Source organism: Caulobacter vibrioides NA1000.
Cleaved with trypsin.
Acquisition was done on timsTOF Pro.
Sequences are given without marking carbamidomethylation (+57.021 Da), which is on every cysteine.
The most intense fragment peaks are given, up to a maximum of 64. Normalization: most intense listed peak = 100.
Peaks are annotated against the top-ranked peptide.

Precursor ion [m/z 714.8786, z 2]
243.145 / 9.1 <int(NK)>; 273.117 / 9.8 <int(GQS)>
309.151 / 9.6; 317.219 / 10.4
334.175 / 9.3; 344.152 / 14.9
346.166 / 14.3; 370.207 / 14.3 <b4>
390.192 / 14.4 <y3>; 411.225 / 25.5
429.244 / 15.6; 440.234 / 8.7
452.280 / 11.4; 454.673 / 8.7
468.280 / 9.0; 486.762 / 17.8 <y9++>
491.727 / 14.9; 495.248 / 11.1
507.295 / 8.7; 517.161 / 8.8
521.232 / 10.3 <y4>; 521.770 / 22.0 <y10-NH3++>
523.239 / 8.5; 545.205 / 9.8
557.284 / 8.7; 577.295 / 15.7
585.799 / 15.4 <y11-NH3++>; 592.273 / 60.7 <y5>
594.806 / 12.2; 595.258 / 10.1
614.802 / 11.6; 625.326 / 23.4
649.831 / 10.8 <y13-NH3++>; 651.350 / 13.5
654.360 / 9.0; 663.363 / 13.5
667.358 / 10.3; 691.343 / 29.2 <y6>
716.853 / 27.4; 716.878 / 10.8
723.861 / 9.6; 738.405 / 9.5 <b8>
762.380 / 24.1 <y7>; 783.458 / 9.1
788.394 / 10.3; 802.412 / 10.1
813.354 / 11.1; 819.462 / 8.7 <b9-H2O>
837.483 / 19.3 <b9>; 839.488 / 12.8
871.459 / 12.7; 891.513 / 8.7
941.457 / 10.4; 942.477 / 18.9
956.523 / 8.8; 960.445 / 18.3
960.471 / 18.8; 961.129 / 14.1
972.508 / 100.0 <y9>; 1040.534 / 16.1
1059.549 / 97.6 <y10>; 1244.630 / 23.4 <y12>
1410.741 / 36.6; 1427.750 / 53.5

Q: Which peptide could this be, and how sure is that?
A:
- IAGQSPLAVAMNKE: confident